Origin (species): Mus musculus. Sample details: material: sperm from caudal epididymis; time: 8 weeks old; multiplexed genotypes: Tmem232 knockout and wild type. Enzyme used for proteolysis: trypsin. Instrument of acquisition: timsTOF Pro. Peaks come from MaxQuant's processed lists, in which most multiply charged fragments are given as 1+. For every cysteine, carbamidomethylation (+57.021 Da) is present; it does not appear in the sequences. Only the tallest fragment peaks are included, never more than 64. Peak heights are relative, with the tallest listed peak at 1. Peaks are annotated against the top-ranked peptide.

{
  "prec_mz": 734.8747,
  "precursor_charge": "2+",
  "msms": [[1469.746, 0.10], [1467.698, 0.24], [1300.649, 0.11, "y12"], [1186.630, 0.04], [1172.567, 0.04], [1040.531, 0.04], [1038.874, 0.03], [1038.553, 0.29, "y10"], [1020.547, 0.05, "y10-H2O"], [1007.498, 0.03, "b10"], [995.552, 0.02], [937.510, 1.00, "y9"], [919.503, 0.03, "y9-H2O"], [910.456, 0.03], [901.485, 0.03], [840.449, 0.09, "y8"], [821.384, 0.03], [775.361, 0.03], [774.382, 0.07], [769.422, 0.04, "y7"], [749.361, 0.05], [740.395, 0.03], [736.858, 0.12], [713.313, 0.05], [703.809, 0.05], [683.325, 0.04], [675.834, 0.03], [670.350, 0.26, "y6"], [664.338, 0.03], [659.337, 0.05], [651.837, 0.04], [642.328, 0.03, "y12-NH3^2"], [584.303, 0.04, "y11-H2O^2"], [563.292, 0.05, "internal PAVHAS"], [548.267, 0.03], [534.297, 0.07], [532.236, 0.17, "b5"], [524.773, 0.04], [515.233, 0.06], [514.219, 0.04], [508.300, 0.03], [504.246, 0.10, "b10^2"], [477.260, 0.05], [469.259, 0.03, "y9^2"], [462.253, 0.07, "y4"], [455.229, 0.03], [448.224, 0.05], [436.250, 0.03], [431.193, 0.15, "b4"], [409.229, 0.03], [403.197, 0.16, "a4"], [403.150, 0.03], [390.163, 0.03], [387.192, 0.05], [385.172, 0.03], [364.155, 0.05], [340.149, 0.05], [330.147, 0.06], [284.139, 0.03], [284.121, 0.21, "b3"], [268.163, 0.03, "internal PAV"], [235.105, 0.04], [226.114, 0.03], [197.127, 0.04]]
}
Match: PADFTPAVHASLDK
Chance of being right: 0.99
PTMs: none
Calculated mass: 1467.7358 Da
Mass error: -0.6 ppm
Matched intensity: 59%
Backbone bonds with an ion: 8 of 13
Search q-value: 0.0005
Specificity: one end was not made by the enzyme
Residues whose order the peaks leave open: P1-A2, H9-A10, S11-K14